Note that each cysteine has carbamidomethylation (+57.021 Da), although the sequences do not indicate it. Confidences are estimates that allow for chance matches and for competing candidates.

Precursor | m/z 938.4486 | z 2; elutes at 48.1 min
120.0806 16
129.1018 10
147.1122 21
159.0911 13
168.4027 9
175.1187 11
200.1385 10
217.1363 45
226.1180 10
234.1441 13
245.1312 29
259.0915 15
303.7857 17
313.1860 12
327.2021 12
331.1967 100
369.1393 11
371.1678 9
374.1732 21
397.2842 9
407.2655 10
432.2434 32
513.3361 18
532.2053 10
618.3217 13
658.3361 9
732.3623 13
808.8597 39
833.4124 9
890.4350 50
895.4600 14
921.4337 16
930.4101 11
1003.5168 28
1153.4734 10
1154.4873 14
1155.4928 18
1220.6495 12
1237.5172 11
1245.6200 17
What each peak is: y1+ at 147.1122, y2+ at 234.1441, y3+ at 331.1967, y4+ at 432.2434, y5+ at 618.3217, y6+ at 732.3623, y7+ at 833.4124, y8+ at 890.4350, y9+ at 1003.5168, y11+ at 1245.6200, b2+ at 245.1312, b3+ at 374.1732, y1-H2O+ at 129.1018, y3-H2O+ at 313.1860, a2+ at 217.1363, int EE at 259.0915, int QNQ at 371.1678, Imm-W at 159.0911
Match: MLEEQNQLGTNWTPSK (99%)
Modifications: none; Molecular formula: C80H126N22O28S; Calculated mass: 1874.8833 Da; Precursor error: -0.3 ppm; Bonds covered: 12 of 15; Protein: deoxyhypusine synthase (LOC116304187, A0A6P8IU72); Residues whose order the peaks leave open: M1-L2, E4-Q5, N6-Q7

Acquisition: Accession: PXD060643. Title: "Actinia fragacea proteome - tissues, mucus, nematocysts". The sample originates from Actinia fragacea. Conditions of this sample: material: nematocysts; extract: SDT buffer protein extract, trypsin digest. Protease for the digest: trypsin. Instrument: Q Exactive HF.